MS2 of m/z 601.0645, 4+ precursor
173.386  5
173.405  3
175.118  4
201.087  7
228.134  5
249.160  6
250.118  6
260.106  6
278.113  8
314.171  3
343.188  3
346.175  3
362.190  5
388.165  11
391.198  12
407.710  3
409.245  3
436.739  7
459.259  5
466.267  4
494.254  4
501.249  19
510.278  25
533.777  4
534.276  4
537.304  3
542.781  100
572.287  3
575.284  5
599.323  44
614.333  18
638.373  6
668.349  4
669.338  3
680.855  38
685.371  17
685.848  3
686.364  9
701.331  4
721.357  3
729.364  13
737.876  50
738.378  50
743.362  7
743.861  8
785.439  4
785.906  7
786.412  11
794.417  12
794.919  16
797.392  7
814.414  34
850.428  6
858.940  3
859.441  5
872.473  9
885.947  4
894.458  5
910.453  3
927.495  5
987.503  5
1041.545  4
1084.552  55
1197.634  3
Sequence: MQQLLAQ(deam)LNYLPDSFKPTHR - almost certain
Modified residues: deamidation on Q7
Calculated mass: 2400.2260 Da
Precursor error: +1.2 ppm
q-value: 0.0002
Source protein: L,D-transpeptidase catalytic domain (FEAC_15050, A0A0D8FTX7)
Location: 151-170
Observed mass: 2400.229 Da
Marked peaks: {"175.118": "y1", "201.087": "internal AQ(deam)", "228.134": "internal LN", "250.118": "internal NY-CO", "260.106": "b2", "278.113": "internal NY", "314.171": "internal LAQ(deam)", "362.190": "y9^3", "388.165": "b3", "391.198": "internal LNY", "436.739": "y7^2", "494.254": "y8^2", "501.249": "b4", "510.278": "y4", "533.777": "y9-H2O^2", "534.276": "y9-H2O^2 13C", "542.781": "y9^2", "575.284": "internal PDSFK", "599.323": "y10^2", "614.333": "b5", "638.373": "y5", "668.349": "b6-NH3", "680.855": "y11^2", "685.371": "b6", "729.364": "y12-NH3^2", "737.876": "y12^2", "738.378": "y12^2 13C", "785.439": "y6", "785.906": "y13-NH3^2", "786.412": "y13-NH3^2 13C", "794.417": "y13^2", "794.919": "y13^2 13C", "797.392": "b7-NH3", "814.414": "b7", "850.428": "y14-NH3^2", "858.940": "y14^2", "859.441": "y14^2 13C", "872.473": "y7", "885.947": "y15-NH3^2", "894.458": "y15^2", "927.495": "b8", "987.503": "y8", "1041.545": "b9", "1084.552": "y9", "1197.634": "y10"}

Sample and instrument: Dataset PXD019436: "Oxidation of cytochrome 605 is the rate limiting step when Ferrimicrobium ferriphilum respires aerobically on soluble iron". Material from Ferrimicrobium acidiphilum DSM 19497 was analysed. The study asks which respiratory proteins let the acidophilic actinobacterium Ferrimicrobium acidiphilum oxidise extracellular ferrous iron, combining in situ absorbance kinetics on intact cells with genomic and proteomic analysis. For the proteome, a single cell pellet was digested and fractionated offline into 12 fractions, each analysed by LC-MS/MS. Sample details: run type: fraction series; strain: DSM 19497; material: cells; fraction: basic reverse phase fraction 04. The protease used was trypsin. The measurements used Orbitrap Fusion as the mass spectrometer and HCD for fragmentation.